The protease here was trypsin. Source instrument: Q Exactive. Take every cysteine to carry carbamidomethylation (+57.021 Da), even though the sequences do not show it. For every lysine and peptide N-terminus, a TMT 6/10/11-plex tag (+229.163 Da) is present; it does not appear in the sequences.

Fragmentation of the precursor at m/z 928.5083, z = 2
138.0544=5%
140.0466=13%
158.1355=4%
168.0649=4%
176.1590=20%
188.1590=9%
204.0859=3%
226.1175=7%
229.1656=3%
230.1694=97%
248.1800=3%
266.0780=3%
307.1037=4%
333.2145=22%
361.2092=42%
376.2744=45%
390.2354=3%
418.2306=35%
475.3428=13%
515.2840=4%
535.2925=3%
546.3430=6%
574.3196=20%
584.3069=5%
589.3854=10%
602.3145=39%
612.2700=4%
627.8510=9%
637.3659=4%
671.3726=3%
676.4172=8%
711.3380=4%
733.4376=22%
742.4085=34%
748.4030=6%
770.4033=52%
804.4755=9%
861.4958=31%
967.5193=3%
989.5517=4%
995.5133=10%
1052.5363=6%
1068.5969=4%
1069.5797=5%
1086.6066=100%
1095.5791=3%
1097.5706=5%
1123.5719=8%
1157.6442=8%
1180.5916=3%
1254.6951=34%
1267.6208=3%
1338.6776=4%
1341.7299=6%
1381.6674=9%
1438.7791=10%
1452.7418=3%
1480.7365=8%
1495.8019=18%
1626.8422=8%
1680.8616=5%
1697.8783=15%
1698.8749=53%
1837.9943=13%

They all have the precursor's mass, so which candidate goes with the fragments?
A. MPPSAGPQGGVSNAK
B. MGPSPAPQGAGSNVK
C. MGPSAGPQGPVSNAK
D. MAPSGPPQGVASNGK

Which one? B, MGPSPAPQGAGSNVK. Totals of matched b and y ions: 12 for A, 29 for B, 13 for C and 12 for D.

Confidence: near certain, 99%
Fragment matches:
int. PQ	226.12
intact tag	230.17
a1	333.21
b1	361.21
y1	376.27
a2	390.24
b2	418.23
y2	475.34
b3	515.28
y9-NH3(2+)	535.29
a4	574.32
b4-H2O	584.31
y3	589.39
b4	602.31
y11(2+)	627.85
y12(2+)	671.37
y4	676.42
y5	733.44
a6	742.41
y14(2+)	748.40
b6	770.40
y6	804.48
y7	861.50
a8	967.52
y8	989.55
b8	995.51
b9	1052.54
y9-H2O	1068.60
y9-NH3	1069.58
y9	1086.61
a10	1095.58
b10	1123.57
y10	1157.64
b11	1180.59
y11	1254.70
b12	1267.62
y12	1341.73
b13	1381.67
y13	1438.78
a14	1452.74
b14	1480.74
y14	1495.80